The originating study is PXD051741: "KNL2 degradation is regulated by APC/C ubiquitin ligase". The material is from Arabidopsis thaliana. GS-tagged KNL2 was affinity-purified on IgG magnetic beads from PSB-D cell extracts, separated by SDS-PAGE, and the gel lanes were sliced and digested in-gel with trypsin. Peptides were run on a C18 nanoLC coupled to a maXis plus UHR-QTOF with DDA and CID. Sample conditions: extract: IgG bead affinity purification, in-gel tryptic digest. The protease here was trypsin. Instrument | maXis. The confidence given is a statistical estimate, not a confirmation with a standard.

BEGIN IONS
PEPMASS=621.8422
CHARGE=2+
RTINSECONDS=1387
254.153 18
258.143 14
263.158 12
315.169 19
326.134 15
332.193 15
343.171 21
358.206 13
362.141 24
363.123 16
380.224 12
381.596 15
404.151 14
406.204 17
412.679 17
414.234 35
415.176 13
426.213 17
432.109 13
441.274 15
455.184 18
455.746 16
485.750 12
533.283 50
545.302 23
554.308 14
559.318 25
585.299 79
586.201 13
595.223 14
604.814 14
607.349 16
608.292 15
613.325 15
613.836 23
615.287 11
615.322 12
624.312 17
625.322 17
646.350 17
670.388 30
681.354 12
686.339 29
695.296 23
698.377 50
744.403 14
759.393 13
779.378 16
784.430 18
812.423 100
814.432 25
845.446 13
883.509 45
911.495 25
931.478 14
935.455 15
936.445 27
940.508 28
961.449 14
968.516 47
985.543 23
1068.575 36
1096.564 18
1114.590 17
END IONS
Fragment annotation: 258.143 -> y2-NH3, 315.169 -> y3-NH3, 332.193 -> y3, 343.171 -> b3, 414.234 -> y4-NH3, 455.184 -> b4-NH3, 545.302 -> y5, 585.299 -> b5, 613.325 -> precursor-NH3++, 670.388 -> a6, 681.354 -> b6-NH3, 698.377 -> b6, 784.430 -> a7, 812.423 -> b7, 911.495 -> b8, 968.516 -> b9, 1068.575 -> y10-H2O, 1096.564 -> b10
Top hit: RADELINVGQK
Estimated confidence: very high
Modifications: none | Molecular formula: C52H91N17O18 | Calculated monoisotopic mass: 1241.6728 Da | Precursor error: -2.4 ppm | Intensity explained: 41% | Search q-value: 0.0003 | Neutral mass: 1241.670 Da | Stretches of unproven order: R1-D3, E4-L5